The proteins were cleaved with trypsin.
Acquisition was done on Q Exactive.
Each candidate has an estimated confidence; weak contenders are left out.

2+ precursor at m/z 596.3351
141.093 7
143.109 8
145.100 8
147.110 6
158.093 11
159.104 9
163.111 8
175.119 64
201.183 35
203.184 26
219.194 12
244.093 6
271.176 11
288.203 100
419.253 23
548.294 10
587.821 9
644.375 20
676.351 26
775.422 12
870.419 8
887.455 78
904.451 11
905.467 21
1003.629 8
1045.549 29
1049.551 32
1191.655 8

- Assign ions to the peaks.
    175.119 y1 +R
  288.203 y2 +I
  644.375 y5 +QVE
  419.253 b1 +(itraq8)-N
  548.294 b2 +E
  676.351 b3 +Q
  775.422 b4 +V
  904.451 b5 +E
  158.093 y1-NH3
  271.176 y2-NH3
  887.455 b5-NH3
  587.821 prec-NH3^2+
  1191.655 prec

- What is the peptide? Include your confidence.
  #1 (itraq8)-NEQVEIR (confident)

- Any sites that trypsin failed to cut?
  No site was missed.

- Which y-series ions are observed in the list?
  y1, y2 and y5.

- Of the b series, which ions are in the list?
  b1, b2, b3, b4 and b5.